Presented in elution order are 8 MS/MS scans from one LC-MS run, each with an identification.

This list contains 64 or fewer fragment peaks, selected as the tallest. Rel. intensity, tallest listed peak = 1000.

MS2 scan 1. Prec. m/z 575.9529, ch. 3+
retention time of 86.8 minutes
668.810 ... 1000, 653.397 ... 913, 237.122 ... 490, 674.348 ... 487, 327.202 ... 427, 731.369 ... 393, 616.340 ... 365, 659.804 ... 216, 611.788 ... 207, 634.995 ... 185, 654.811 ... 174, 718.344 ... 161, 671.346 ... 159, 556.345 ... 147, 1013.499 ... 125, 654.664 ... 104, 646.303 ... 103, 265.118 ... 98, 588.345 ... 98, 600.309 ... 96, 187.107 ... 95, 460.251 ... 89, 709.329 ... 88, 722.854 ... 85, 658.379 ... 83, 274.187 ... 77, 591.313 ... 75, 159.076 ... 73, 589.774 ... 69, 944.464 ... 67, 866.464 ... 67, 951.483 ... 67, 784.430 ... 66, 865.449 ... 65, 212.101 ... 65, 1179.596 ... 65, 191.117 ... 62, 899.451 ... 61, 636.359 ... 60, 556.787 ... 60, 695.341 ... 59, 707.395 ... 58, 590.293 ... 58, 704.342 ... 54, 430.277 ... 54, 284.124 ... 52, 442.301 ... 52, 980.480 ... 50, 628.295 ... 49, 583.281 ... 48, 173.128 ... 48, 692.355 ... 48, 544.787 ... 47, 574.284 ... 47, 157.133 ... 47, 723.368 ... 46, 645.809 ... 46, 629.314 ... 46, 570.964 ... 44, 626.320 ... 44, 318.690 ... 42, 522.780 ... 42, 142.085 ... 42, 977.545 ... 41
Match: TYNPADIEDRLYQK [fairly high, 90%]
Fragment matches:
- a(2), 237.122
- b(2), 265.118
- internal PAD, 284.124
- y(11)++, 674.348
- y(12)-NH3++, 722.854
- y(12)++, 731.369
- y(7), 951.483
- y(9), 1179.596
Likely interfering peptide: TRDNIAIDNVGEALAR, charge 3, m/z 576.64; its peaks: y(4) 430.277, b(5) 600.309, y(6) 616.340, b(6) 671.346, b(7) 784.430, b(8) 899.451, b(9) 1013.499

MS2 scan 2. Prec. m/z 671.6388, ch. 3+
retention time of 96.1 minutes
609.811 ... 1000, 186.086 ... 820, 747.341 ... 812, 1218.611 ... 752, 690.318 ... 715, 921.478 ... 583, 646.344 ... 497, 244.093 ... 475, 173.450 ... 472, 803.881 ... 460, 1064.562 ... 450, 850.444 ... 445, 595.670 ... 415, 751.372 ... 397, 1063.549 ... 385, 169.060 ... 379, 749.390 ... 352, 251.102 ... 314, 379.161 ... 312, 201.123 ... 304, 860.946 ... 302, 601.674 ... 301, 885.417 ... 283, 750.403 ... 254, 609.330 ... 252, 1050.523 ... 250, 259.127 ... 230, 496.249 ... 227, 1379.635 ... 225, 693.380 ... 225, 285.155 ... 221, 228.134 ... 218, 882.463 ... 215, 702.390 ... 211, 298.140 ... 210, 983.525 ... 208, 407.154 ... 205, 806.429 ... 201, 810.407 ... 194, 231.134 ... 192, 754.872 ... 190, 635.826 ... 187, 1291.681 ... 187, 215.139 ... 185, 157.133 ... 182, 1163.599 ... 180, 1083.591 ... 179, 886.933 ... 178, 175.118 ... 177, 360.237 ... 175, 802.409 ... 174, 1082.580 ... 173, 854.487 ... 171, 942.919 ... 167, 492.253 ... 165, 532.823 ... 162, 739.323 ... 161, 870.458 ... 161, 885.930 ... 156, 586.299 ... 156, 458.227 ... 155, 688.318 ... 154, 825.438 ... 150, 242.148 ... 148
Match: GADYLNC[+58.0055]PAEGLEFDGKR [fairly high, 90%]
Fragment matches:
- y(1), 175.118
- b(3), 244.093
- internal PAE, 298.140
- y(3), 360.237
- a(4), 379.161
- b(4), 407.154
- y(11)++, 609.811
- y(12)++, 690.318
- y(13)++, 747.341
- y(6), 751.372
- y(14)++, 803.881
- y(15)++, 885.417
- y(8), 921.478
- y(16)++, 942.919
- y(9), 1050.523
- y(11), 1218.611
- y(12), 1379.635

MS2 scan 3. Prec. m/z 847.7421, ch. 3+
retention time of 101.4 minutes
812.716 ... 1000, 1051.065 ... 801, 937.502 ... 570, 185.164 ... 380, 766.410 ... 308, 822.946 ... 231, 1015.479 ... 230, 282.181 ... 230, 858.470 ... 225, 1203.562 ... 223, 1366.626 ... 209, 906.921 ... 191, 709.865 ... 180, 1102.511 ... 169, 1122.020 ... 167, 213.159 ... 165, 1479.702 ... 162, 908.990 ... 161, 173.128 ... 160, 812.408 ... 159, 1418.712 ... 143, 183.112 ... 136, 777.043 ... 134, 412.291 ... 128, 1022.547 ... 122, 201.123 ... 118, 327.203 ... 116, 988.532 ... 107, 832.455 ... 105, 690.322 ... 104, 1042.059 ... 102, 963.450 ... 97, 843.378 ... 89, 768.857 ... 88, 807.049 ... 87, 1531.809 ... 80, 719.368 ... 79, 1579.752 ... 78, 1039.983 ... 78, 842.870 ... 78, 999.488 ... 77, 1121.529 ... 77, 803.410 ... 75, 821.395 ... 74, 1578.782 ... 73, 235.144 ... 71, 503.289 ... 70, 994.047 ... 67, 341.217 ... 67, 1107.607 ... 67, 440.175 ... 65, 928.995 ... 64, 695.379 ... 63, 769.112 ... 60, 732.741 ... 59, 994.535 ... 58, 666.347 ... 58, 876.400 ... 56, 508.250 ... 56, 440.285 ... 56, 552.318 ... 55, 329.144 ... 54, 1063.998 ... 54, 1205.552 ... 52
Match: VTVYGDNDVVLYTSPDIHYNEK [high, 99%]
Fragment matches:
- a(2), 173.128
- b(2)-H2O, 183.112
- b(2), 201.123
- b(3)-H2O, 282.181
- internal NDV, 329.144
- y(8)++, 508.250
- y(5), 690.322
- y(6), 803.410
- b(9), 963.450
- y(8), 1015.479
- y(18)++, 1039.983
- y(9), 1102.511
- y(19)++, 1121.529
- y(10), 1203.562
- y(11), 1366.626
- y(12), 1479.702
- y(13), 1578.782

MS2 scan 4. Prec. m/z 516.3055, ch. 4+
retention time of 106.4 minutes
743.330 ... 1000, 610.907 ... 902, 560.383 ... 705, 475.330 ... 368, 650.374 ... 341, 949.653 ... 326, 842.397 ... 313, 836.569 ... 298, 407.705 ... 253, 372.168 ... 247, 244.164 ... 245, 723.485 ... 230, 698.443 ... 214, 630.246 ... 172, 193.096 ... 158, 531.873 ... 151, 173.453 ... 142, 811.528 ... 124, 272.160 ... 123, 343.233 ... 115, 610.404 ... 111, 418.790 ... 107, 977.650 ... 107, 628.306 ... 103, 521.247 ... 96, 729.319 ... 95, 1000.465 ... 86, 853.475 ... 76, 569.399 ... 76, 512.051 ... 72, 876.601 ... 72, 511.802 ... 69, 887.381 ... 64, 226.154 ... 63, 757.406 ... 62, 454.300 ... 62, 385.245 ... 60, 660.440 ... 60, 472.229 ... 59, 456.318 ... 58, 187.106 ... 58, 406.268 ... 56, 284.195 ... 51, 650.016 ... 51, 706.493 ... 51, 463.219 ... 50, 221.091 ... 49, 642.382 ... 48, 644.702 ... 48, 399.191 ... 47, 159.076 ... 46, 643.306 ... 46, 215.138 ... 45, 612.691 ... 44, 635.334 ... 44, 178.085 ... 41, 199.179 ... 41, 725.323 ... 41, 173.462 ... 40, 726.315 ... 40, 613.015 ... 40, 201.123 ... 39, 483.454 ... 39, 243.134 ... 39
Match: INRDEDVTGILLLRPLPK [high, 99%]
Fragment matches:
- internal TG, 159.076
- internal VT, 201.123
- y(2)-H2O, 226.154
- y(2), 244.164
- internal TGI, 272.160
- internal GIL, 284.195
- b(6)++, 372.168
- internal TGIL, 385.245
- y(7)++, 418.790
- y(4), 454.300
- b(8)-H2O++, 463.219
- b(8)++, 472.229
- y(8)++, 475.330
- parent-H2O++++, 511.802
- parent-NH3++++, 512.051
- y(9)++, 531.873
- y(10)++, 560.383
- y(5), 610.404
- y(11)++, 610.907
- b(5), 628.306
- y(17)+++, 650.374
- y(12)++, 660.440
- y(6), 723.485
- b(6)-H2O, 725.323
- b(6), 743.330
- y(7), 836.569
- b(7), 842.397
- b(15)++, 853.475
- y(8), 949.653
- b(9), 1000.465

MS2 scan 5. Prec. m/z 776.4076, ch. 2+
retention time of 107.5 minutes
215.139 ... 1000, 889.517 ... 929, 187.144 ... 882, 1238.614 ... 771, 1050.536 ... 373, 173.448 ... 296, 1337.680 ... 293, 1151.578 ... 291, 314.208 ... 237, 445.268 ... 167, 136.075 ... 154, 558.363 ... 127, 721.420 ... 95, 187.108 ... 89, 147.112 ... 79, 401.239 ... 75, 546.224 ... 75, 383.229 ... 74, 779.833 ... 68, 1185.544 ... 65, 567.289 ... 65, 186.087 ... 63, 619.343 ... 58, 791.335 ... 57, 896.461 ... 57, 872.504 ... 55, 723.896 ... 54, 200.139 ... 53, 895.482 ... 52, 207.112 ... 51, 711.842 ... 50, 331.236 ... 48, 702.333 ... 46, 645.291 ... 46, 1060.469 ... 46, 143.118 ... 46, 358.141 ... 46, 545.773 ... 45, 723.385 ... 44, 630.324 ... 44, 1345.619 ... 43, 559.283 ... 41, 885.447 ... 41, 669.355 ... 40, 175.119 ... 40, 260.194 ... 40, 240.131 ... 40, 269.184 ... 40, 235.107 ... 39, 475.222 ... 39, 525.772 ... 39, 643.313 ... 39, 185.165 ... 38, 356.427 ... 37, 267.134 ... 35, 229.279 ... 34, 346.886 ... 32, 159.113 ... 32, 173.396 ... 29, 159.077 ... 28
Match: TLVSTC[+58.0055]PAYLNALK [fairly high, 90%]
Fragment matches:
- immonium Y, 136.075
- y(1), 147.112
- internal VS-CO, 159.113
- internal NA, 186.087
- internal VS, 187.108
- a(2), 187.144
- internal AY-CO, 207.112
- b(2), 215.139
- internal AY, 235.107
- y(2), 260.194
- b(3), 314.208
- y(3), 331.236
- b(4)-H2O, 383.229
- b(4), 401.239
- y(8)++, 445.268
- y(9)++, 525.772
- y(5), 558.363
- y(10)-H2O++, 567.289
- internal PAYLNA, 630.324
- b(6)-H2O, 645.291
- y(12)++, 669.355
- y(6), 721.420
- y(8)-NH3, 872.504
- y(8), 889.517
- y(9), 1050.536
- y(10), 1151.578
- y(11), 1238.614
- y(12), 1337.680

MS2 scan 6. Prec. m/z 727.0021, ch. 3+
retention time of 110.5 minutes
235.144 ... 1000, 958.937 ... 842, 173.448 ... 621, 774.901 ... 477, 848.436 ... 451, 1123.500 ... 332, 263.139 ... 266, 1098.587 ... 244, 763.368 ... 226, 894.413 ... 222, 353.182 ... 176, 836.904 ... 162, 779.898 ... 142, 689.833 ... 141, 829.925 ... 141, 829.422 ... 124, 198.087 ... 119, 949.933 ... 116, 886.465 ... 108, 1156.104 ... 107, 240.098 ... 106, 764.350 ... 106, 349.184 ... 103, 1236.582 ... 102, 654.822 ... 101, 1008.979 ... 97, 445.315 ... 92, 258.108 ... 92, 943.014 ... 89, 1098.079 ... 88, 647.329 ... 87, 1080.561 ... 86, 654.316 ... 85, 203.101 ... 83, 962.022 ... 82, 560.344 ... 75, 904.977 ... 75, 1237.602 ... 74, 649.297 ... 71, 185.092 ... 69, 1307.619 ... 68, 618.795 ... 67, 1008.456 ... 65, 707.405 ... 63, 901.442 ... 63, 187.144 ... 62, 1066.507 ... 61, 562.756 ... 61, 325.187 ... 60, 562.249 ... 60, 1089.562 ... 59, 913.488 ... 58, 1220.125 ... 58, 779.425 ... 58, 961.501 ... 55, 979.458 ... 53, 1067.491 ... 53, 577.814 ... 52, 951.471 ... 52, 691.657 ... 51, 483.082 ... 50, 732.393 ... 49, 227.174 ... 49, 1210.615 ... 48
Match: YVEDFFAALGSSKDNADSSR [high, 99%]
Fragment matches:
- a(2), 235.144
- b(2), 263.139
- y(3), 349.184
- y(11)++, 562.249
- y(11)++ 13C, 562.756
- y(12)++, 618.795
- y(6), 649.297
- y(13)++, 654.316
- y(13)++ 13C, 654.822
- y(14)++, 689.833
- y(15)++, 763.368
- y(16)++, 836.904
- y(17)++, 894.413
- y(18)-H2O++, 949.933
- y(18)++, 958.937
- y(9), 979.458
- y(11), 1123.500
- y(12), 1236.582
- y(13), 1307.619

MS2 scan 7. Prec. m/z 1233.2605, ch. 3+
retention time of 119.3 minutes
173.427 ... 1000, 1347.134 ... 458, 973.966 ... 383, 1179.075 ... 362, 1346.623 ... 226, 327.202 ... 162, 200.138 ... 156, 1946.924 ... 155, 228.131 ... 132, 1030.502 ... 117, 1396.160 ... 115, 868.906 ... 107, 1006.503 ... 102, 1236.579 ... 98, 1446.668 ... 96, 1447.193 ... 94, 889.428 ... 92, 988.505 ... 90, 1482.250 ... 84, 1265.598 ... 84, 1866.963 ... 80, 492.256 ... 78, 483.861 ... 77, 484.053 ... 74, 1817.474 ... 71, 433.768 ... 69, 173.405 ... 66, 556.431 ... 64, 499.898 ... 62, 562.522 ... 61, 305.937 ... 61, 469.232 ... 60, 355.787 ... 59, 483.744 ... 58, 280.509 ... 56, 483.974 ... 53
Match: NIVFSSSATVYGDPAEIPITENC[+58.0055]PKGEITNPYGR [fairly high, 90%]
Fragment matches:
- a(2), 200.138
- b(2), 228.131
- b(3), 327.202
- y(4), 492.256
- y(15)++, 868.906
- b(9)-H2O, 889.428
- y(17)++, 973.966
- b(10)-H2O, 988.505
- b(10), 1006.503
- y(18)++, 1030.502
- y(21)++, 1179.075
- y(22)++, 1236.579
- b(25)++, 1346.623
- b(25)++ 13C, 1347.134
- y(25)++, 1396.160
- y(26)++, 1446.668
- y(17), 1946.924

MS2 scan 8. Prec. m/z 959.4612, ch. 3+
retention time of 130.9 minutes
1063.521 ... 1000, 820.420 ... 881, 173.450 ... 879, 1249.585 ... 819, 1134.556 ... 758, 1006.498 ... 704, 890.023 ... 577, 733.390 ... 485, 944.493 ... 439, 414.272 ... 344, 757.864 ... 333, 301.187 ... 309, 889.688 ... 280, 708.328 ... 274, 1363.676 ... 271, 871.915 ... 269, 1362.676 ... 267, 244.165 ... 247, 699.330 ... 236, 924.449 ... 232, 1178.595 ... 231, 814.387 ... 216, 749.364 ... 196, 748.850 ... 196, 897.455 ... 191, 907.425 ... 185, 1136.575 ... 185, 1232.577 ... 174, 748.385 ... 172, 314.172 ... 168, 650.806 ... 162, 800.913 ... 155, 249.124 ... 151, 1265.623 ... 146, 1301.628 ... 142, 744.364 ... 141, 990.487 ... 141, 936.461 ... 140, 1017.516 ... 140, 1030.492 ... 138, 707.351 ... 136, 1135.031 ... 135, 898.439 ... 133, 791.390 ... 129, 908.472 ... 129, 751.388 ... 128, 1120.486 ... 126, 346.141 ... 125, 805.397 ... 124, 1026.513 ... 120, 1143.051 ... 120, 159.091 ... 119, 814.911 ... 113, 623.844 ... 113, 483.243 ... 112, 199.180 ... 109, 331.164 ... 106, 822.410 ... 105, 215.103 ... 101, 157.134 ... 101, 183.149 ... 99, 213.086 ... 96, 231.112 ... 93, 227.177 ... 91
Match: EFSNETEHKVVDVIDAGWSGFDIGPK [fairly high, 90%]
Fragment matches:
- immonium W, 159.091
- internal VD, 215.103
- y(2), 244.165
- a(2), 249.124
- y(3), 301.187
- internal VVD, 314.172
- b(3)-H2O, 346.141
- y(4), 414.272
- b(11)++, 650.806
- b(12)-H2O++, 699.330
- b(12)++, 708.328
- y(7), 733.390
- b(13)-H2O++, 748.850
- b(13)++, 757.864
- b(14)-H2O++, 805.397
- y(8), 820.420
- b(15)++, 871.915
- b(16)-H2O++, 898.439
- b(16)++, 907.425
- y(9), 1006.498
- y(10), 1063.521
- y(11), 1134.556
- y(12)-NH3, 1232.577
- y(12), 1249.585
- y(13), 1362.676
- y(13) 13C, 1363.676

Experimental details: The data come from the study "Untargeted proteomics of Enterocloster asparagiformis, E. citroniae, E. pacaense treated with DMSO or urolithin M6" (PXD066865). Study of urolithin metabolism by gut Enterocloster species. Cultures of E. asparagiformis, E. citroniae and E. pacaense were treated with urolithin M6 or DMSO vehicle, and untargeted proteomics was used to find proteins induced by the urolithin, leading to a 10-hydroxy urolithin dehydroxylase operon (uxd). Sample details: material: cell lysate; treatment: vehicle (DMSO); time: 4 h. Proteolytic enzyme: trypsin. For these measurements the instrument was Orbitrap Fusion.